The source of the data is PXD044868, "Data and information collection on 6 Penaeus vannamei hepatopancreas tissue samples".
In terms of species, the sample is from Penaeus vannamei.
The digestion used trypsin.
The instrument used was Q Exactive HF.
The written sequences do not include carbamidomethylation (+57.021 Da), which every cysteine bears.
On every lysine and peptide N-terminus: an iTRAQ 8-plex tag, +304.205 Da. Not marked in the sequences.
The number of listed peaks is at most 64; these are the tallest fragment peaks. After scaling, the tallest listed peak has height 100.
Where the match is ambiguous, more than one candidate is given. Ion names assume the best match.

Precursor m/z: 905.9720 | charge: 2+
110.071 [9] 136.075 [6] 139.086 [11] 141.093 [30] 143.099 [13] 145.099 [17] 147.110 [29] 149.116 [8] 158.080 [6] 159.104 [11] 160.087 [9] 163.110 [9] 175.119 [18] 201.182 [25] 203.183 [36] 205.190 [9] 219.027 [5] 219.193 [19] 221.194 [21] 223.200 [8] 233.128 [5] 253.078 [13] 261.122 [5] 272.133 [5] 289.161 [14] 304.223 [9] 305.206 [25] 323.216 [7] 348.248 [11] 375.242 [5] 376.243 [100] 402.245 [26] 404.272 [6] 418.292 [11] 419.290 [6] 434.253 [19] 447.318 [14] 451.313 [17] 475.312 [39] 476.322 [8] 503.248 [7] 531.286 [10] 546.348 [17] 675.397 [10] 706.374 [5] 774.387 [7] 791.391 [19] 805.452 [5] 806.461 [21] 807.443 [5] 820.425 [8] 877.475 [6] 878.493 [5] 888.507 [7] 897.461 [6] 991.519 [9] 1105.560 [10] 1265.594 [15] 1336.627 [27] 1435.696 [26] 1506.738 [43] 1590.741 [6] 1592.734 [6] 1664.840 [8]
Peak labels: 136.075 [imm Y] | 175.119 [y1] | 272.133 [y3-NH3] | 289.161 [y3] | 376.243 [b1] | 402.245 [y4] | 447.318 [a2] | 475.312 [b2] | 503.248 [internal PYIE] | 531.286 [y5] | 546.348 [b3] | 706.374 [b4] | 807.443 [y7] | 820.425 [b5] | 897.461 [prec-NH3++] | 991.519 [y9] | 1105.560 [y10] | 1265.594 [y11] | 1336.627 [y12] | 1435.696 [y13]
Match: AVACNSPYIEIGGR (99%)
Explained intensity: 39%; Bond coverage: 10 of 13; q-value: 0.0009; From protein: Lectin D (C7M84_017068, A0A423SL56); Order taken from the database: S6-P7, Y8-I9